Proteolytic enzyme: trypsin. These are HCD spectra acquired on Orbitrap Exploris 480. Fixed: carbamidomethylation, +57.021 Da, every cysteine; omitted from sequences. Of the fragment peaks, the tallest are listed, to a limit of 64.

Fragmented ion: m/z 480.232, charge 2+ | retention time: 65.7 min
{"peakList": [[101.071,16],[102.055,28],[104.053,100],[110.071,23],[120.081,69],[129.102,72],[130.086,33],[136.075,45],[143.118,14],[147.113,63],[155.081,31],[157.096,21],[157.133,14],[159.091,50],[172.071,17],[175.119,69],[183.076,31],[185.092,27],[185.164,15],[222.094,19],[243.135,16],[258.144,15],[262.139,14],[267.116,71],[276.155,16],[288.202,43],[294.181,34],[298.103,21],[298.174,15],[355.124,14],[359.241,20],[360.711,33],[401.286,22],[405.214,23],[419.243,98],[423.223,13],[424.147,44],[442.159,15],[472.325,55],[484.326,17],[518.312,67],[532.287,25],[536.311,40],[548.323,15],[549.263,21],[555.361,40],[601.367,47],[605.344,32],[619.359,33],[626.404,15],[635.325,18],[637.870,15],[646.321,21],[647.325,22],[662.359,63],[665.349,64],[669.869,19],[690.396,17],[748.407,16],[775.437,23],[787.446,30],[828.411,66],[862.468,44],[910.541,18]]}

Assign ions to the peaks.
104.05 (Imm-M) | 419.24 (y3) | 175.12 (y1) | 518.31 (y4) | 662.36 (y6) | 424.15 (b5-H2O) | 288.20 (y2) | 605.34 (y5) | 183.08 (b2) | 155.08 (a2) | 298.10 (b3) | 101.07 (Imm-Q) | 442.16 (b5) | 355.12 (b4)

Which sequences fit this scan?
[-17.0265]-QADGSVMLR
Conf.: confident, 99%
Likely also present: VGIGHGNLAAM[+15.9949]LLR [z=3] - 157.10 (b2) | 401.29 (y3) | 548.32 (y4) | 619.36 (y5) | 635.33 (b7) | 690.40 (y6) | 748.41 (b8)